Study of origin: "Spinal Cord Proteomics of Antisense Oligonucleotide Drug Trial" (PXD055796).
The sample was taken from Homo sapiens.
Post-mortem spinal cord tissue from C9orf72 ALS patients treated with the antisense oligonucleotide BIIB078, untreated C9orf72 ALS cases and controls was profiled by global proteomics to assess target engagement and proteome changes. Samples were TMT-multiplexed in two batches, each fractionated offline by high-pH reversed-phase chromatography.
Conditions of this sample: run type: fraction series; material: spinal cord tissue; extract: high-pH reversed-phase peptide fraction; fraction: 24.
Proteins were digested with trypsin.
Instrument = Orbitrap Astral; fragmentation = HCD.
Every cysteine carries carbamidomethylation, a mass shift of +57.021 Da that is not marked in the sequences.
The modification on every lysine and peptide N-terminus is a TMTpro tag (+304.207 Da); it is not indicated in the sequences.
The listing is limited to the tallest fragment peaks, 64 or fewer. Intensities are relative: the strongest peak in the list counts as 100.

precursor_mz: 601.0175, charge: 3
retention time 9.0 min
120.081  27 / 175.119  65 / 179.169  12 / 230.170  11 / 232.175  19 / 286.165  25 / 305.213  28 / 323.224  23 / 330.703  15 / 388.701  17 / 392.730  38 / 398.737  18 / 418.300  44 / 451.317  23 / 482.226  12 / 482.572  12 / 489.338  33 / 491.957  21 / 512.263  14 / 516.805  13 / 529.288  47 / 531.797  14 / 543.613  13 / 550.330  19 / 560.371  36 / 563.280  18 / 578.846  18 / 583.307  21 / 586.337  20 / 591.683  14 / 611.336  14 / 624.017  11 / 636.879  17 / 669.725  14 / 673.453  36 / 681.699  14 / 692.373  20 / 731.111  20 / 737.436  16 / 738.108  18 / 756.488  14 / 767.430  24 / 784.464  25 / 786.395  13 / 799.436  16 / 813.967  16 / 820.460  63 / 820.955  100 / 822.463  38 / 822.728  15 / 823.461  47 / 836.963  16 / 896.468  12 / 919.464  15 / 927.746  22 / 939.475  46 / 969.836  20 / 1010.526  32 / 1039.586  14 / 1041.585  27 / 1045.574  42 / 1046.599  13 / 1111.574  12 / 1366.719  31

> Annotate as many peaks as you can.
| m/z | ion |
|---|---|
| 175.12 | y1+ |
| 305.21 | cleaved tag |
| 392.73 | y6++ |
| 418.30 | b1+ |
| 489.34 | b2+ |
| 512.26 | y4-NH3+ |
| 529.29 | y4+ |
| 560.37 | b3+ |
| 578.85 | b9-NH3++ |
| 611.34 | y5-NH3+ |
| 636.88 | b10++ |
| 673.45 | b4+ |
| 692.37 | y13++ |
| 756.49 | b5-H2O+ |
| 767.43 | y6-NH3+ |
| 784.46 | y6+ |
| 813.97 | b13++ |
| 939.48 | y8-NH3+ |
| 1010.53 | y9-NH3+ |
| 1111.57 | y10-NH3+ |
| 1366.72 | y13-NH3+ |

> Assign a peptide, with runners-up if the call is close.
  LAALTAGDRVPWAR, 0.99

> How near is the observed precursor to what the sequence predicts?
Calculated m/z 601.0183 implies an error of -1.3 ppm.

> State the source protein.
Carnitine O-palmitoyltransferase 1, liver isoform (CPT1A, P50416), residues 380 to 393.

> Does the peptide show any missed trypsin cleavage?
Yes, 1; the enzyme did not cut after R9.

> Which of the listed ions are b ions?
b1, b2, b3, b4, b10 and b13.